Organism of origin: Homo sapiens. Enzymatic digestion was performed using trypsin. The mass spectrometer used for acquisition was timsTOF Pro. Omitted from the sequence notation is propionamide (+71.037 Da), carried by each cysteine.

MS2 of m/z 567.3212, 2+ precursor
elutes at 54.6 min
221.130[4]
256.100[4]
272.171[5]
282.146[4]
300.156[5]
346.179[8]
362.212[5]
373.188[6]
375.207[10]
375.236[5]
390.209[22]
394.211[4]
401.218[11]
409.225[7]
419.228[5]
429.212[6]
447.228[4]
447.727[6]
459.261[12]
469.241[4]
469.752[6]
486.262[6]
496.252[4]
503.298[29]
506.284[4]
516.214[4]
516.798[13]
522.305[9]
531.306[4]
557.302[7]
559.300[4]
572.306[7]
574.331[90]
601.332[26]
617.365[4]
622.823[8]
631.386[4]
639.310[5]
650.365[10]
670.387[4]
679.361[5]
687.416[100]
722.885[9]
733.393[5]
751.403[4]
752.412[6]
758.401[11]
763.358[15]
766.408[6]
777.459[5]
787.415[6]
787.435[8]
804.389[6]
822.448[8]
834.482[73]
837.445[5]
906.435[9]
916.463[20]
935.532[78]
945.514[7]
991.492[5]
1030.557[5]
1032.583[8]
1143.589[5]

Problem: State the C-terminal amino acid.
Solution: Arginine (R).

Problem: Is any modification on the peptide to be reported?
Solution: No modifications to list.

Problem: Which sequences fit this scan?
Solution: TPTFLALSQR
Estimated confidence: firm, 99%

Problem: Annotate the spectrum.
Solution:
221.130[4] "?"
256.100[4] "?"
272.171[5] "?"
282.146[4] "b3-H2O"
300.156[5] "b3"
346.179[8] "PTF internal"
362.212[5] "?"
373.188[6] "y3-NH3"
375.207[10] "?"
375.236[5] "?"
390.209[22] "y3"
394.211[4] "?"
401.218[11] "?"
409.225[7] "?"
419.228[5] "a4"
429.212[6] "b4-H2O"
447.228[4] "b4"
447.727[6] "?"
459.261[12] "y8-H2O²⁺"
469.241[4] "?"
469.752[6] "?"
486.262[6] "y4-NH3"
496.252[4] "?"
503.298[29] "y4"
506.284[4] "?"
516.214[4] "?"
516.798[13] "y9²⁺"
522.305[9] "?"
531.306[4] "?"
557.302[7] "y5-NH3"
559.300[4] "?"
572.306[7] "?"
574.331[90] "y5"
601.332[26] "?"
617.365[4] "?"
622.823[8] "?"
631.386[4] "?"
639.310[5] "?"
650.365[10] "?"
670.387[4] "y6-NH3"
679.361[5] "?"
687.416[100] "y6"
722.885[9] "?"
733.393[5] "?"
751.403[4] "?"
752.412[6] "?"
758.401[11] "?"
763.358[15] "?"
766.408[6] "?"
777.459[5] "?"
787.415[6] "?"
787.435[8] "?"
804.389[6] "?"
822.448[8] "?"
834.482[73] "y7"
837.445[5] "?"
906.435[9] "?"
916.463[20] "?"
935.532[78] "y8"
945.514[7] "?"
991.492[5] "?"
1030.557[5] "?"
1032.583[8] "y9"
1143.589[5] "?"